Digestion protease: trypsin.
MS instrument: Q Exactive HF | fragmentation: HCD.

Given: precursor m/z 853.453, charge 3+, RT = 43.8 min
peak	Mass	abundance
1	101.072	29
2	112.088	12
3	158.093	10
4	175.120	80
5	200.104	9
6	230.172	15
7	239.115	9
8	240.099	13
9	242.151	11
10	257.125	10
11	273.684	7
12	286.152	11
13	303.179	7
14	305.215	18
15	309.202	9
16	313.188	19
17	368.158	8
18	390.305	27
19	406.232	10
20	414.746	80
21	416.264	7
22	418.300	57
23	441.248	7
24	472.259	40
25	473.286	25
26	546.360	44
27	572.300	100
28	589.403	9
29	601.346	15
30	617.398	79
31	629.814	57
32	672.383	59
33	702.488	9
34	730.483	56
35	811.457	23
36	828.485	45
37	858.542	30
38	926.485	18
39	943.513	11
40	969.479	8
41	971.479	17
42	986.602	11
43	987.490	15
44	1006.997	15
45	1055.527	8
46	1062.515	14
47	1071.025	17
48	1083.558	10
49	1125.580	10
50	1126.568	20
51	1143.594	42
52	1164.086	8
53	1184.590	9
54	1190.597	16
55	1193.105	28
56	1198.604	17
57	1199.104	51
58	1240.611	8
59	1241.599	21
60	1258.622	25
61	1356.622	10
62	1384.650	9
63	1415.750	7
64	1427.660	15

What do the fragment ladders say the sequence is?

Neutral mass 2557.337 Da (precursor m/z 853.453, 3+).

y series, C-terminal end first, starting from the mass of water plus a proton (19.018):
y1 175.120: +156.102 = R
y2 303.179: +128.059 = Q
y3 416.264: +113.085 = L/I
y4 473.286: +57.022 = G
y5 601.346: +128.060 = Q
y6 672.383: +71.037 = A
y7 828.485: +156.102 = R
y8 943.513: +115.028 = D
y10 1143.594: +200.081 = possibly A + E, or C + P
y11 1258.622: +115.028 = D
Step from the last y ion to MH+: 1299.72 = a stretch that the mass alone does not identify

Beginning at a proton (1.007), read the b ions from the N-terminus:
b1 418.300: +417.293 = L/I with the terminal +304.21
b2 546.360: +128.060 = Q
b3 617.398: +71.038 = A
b4 730.483: +113.085 = L/I
b5 858.542: +128.059 = Q
b6 986.602: +128.060 = Q
b ion 1415.750: +429.148 = a stretch that the mass alone does not identify

b 986.602 plus y 1258.622 differs from the neutral mass plus two protons by 314.13 = possibly Q + W

Reading, N- to C-terminus: (tmtpro)-LQALQQ(314.13 Da)D(200.081 Da)DRAQGLQR (unresolved stretches are given as masses). Leu and Ile weigh the same, so both are written L.

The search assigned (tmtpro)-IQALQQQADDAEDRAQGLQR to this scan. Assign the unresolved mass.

Gap 314.13 -> QAD (314.123)
Gap 200.081 -> AE (200.080)
Peptide mass: 2557.317 Da (calculated).

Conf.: 0.99
Annotated peaks: [(572.300, "y10^2+"), (175.120, "y1"), (414.746, "y7^2+"), (617.398, "b3"), (672.383, "y6"), (629.814, "y11^2+"), (418.300, "b1"), (730.483, "b4"), (828.485, "y7"), (546.360, "b2"), (1143.594, "y10"), (472.259, "y8^2+"), (858.542, "b5"), (101.072, "immonium Q"), (390.305, "a1"), (1258.622, "y11"), (473.286, "y4"), (811.457, "y7-NH3"), (1241.599, "y11-NH3"), (1126.568, "y10-NH3"), (313.188, "internal QAL"), (305.215, "tag ion"), (926.485, "y8-NH3"), (1071.025, "y19^2+"), (971.479, "y17^2+"), (1006.997, "y18^2+"), (1427.660, "y13-NH3"), (601.346, "y5"), (1062.515, "y19-NH3^2+"), (112.088, "immonium R-NH3"), (286.152, "y2-NH3"), (986.602, "b6"), (242.151, "internal LQ"), (943.513, "y8"), (1125.580, "y10-H2O"), (158.093, "y1-NH3"), (406.232, "y7-NH3^2+"), (257.125, "internal QQ"), (1356.622, "y12-NH3"), (702.488, "a4"), (589.403, "a3"), (200.104, "internal QA"), (1240.611, "y11-H2O"), (1055.527, "y9-NH3"), (416.264, "y3"), (303.179, "y2"), (441.248, "internal QALQ"), (1415.750, "b10")]